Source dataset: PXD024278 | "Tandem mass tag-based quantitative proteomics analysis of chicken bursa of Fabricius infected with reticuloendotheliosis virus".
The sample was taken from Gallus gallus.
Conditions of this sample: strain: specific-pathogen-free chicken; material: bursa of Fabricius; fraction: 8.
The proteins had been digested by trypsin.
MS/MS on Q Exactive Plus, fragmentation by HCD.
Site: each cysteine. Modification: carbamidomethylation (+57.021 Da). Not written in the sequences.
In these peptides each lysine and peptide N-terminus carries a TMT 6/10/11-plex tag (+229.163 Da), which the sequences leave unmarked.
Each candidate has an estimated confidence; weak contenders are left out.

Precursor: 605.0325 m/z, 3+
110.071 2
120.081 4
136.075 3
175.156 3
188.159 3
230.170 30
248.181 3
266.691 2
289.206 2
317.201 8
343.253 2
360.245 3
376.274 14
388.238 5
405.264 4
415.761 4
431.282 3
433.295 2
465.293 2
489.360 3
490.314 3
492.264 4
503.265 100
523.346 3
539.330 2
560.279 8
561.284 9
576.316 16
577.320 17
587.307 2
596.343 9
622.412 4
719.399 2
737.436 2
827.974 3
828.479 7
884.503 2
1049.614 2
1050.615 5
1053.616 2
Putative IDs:
  NKEVFDVFK, probability 99%
PTMs: only the fixed ones
Mass error: +0.1 ppm
Bond coverage: 6 of 8
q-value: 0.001
From protein: Probable ATP-dependent RNA helicase DDX10 (DDX10, Q5ZJF6)
Taxon: Gallus gallus
Observed mass: 1812.076 Da
Residues whose order the peaks leave open: N1-E3
Explained peaks: 120.08 imm(F) | 230.17 tag ion | 376.27 y1 | 415.76 b3^2 | 465.29 b4^2 | 523.35 y2 | 596.34 b6^2 | 622.41 y3 | 719.40 b8^2 | 737.44 y4 | 884.50 y5